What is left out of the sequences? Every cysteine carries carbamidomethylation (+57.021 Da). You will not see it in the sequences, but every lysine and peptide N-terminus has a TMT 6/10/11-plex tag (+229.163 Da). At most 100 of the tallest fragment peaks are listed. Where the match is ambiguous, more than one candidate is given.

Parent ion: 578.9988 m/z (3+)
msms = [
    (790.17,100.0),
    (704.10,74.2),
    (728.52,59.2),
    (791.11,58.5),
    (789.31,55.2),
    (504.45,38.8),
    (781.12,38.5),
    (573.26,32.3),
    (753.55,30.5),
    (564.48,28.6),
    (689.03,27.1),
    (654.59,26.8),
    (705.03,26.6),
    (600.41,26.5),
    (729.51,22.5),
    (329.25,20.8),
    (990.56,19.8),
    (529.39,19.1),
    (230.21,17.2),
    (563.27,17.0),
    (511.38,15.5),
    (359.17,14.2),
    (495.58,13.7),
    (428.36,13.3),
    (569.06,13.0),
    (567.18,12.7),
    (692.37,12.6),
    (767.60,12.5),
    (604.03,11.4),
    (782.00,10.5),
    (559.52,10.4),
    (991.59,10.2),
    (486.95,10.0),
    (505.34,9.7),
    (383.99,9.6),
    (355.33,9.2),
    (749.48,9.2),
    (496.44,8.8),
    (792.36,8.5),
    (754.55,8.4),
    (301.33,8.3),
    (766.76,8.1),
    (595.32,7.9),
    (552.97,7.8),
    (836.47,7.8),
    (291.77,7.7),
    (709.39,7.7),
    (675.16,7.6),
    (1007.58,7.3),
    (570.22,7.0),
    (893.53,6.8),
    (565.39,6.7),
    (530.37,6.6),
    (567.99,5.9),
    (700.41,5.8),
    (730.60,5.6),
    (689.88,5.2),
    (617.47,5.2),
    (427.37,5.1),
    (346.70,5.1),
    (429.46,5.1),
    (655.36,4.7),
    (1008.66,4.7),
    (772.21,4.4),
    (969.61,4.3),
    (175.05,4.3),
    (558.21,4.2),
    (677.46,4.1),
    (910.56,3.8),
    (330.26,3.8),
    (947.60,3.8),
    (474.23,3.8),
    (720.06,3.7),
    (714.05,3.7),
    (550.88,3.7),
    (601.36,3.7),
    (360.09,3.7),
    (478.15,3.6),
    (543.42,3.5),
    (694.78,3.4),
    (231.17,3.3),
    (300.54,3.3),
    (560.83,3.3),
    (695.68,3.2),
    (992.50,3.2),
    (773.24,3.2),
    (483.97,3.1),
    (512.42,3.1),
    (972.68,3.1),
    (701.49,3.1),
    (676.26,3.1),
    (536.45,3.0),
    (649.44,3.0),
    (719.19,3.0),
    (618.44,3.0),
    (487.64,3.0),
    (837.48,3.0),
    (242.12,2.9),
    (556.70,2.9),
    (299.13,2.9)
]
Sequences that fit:
* VVTAQPGSGPPRPSR: 99%
PTMs: only the fixed ones; Formula: C72[13C]4H128N23[15N]O22; Theoretical neutral mass: 1733.9740 Da; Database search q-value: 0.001; Source protein: Monocarboxylate transporter 4 (SLC16A3, O15427); Residues: 201-215; Protein's organism: Homo sapiens; Cleavage: one end was not made by the enzyme
What each peak is: 175.05 y1 | 301.33 a1 | 329.25 b1 | 355.33 y6 2+ | 359.17 y3 | 360.09 y3 iso1 | 383.99 y7 2+ | 427.37 y8 2+ | 428.36 b2 | 429.46 b2 iso1 | 504.45 y10 2+ | 511.38 b3-H2O | 512.42 b3-H2O iso1 | 529.39 b3 | 530.37 b3 iso1 | 573.26 precursor-H2O 3+ | 600.41 b4 | 601.36 b4 iso1 | 604.03 y12 2+ | 654.59 y13 2+ | 689.03 b12 2+ | 692.37 y6-NH3 | 704.10 y14 2+ | 709.39 y6 | 728.52 b5 | 729.51 b5 iso1 | 749.48 y7-NH3 | 781.12 b14 2+ | 910.56 y9 | 969.61 b8 | 990.56 y10-NH3 | 991.59 y10-NH3 iso1 | 1007.58 y10 | 1008.66 y10 iso1

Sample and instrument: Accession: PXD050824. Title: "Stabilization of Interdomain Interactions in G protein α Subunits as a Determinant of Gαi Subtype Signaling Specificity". Sample species: Homo sapiens. Proximity-labeling proteomics compared the interaction partners of the closely related G protein subunits Gαi1 and Gαi2 to explain why Gαi1 engages targets such as PDZ-RhoGEF more strongly. Labeled proteins were digested on bead, multiplexed with TMT 11-plex and fractionated, so each run mixes all conditions. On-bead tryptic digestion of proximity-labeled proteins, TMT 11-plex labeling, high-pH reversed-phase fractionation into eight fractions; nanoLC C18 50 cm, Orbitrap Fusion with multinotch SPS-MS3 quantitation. The peptides come from proteins digested with trypsin. How were the spectra acquired? On Orbitrap Fusion, using CID. Expect fragment mass errors of up to 0.5 m/z.